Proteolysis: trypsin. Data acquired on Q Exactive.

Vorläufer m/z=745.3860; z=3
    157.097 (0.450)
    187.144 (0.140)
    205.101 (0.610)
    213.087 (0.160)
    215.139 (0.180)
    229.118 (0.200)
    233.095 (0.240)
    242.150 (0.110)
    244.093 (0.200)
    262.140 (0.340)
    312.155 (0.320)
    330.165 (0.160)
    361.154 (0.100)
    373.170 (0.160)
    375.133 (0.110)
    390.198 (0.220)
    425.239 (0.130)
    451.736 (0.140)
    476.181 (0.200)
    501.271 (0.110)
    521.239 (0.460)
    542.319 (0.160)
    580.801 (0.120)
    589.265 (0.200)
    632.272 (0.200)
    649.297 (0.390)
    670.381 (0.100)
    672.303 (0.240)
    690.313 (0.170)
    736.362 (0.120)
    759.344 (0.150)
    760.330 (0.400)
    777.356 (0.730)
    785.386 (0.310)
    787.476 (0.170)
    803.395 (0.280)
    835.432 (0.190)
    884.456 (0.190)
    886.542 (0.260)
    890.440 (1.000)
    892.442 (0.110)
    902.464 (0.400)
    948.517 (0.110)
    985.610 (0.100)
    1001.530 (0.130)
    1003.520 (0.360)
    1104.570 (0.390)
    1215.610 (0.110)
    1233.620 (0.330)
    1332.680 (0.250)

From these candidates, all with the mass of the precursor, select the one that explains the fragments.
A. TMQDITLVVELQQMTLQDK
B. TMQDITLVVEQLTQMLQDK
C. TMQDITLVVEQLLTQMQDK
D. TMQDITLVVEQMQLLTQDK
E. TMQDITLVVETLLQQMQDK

Option E, TMQDITLVVETLLQQMQDK. Matched b and y ions per candidate: 13 for A, 13 for B, 15 for C, 13 for D and 18 for E.

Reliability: 99%
Matched peaks: y2 (262.140), y3 (390.198), y4 (521.239), y5 (649.297), y6 (777.356), y7 (890.440), y8 (1003.520), y9 (1104.570), y10 (1233.620), y11 (1332.680), b2 (233.095), b3 (361.154), b4 (476.181), b5 (589.265), b6 (690.313), b7 (803.395), b8 (902.464), b9 (1001.530), y3-NH3 (373.170), y5-NH3 (632.272), y6-H2O (759.344), y6-NH3 (760.330), y10-H2O (1215.610), b6-H2O (672.303), b7-H2O (785.386), b8-H2O (884.456), a2 (205.101), internal IT-CO (187.144), internal IT (215.139), internal DI (229.118), internal LQ (242.150), internal QD (244.093), internal DIT-H2O (312.155), internal DIT (330.165), internal MQD (375.133)